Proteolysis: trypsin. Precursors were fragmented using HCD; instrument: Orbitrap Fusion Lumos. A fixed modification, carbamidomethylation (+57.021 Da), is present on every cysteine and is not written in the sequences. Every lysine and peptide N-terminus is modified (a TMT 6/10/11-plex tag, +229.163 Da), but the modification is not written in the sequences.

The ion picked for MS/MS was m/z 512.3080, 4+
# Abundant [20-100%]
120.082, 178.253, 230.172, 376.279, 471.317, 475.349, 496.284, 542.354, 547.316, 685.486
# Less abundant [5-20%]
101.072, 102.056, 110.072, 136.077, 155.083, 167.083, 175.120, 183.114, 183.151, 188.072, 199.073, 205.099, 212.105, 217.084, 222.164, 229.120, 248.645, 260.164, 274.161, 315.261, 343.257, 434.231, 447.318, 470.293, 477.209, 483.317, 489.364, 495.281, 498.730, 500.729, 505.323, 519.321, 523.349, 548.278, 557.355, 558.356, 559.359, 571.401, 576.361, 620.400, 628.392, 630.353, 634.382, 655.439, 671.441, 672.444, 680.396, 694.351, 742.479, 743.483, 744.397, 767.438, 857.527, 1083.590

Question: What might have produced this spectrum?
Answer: IQALTESEIM[Oxidation]PIVK
Confidence in the match: 99%

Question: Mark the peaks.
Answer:
Q immonium 101.07
E immonium 102.06
whole tag 230.17
a1 315.26
b1 343.26
y1 376.28
b2 471.32
y2 475.35
int(SEIM[Oxidation]) 477.21
b3 542.35
y3-NH3 571.40
b4 655.44
y4 685.49
b8-H2O 1083.59

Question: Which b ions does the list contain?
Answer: b1, b2, b3 and b4.